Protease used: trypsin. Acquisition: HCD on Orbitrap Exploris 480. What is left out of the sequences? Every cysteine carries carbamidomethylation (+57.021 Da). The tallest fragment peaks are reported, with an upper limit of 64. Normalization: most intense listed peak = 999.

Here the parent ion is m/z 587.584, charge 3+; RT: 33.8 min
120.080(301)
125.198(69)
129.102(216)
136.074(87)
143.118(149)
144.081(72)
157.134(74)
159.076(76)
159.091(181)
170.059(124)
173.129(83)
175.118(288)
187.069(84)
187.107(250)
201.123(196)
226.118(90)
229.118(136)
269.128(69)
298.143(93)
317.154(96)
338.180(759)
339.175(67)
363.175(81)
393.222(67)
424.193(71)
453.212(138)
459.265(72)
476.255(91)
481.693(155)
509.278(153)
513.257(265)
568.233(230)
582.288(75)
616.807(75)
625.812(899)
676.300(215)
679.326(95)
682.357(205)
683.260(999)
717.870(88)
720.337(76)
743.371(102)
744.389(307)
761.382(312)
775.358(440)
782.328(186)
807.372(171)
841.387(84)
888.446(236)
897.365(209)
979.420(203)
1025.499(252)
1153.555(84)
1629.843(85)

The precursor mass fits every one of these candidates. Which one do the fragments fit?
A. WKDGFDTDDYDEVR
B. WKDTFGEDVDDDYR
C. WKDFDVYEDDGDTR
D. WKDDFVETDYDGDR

Choice B (WKDTFGEDVDDDYR).

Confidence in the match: very strong, 99%
Peaks accounted for:
* 120.080 = F immonium
* 136.074 = Y immonium
* 159.091 = W immonium
* 175.118 = y1
* 338.180 = y2
* 453.212 = y3
* 481.693 = b8-NH3²⁺
* 568.233 = y4
* 683.260 = y5
* 782.328 = y6
* 979.420 = b8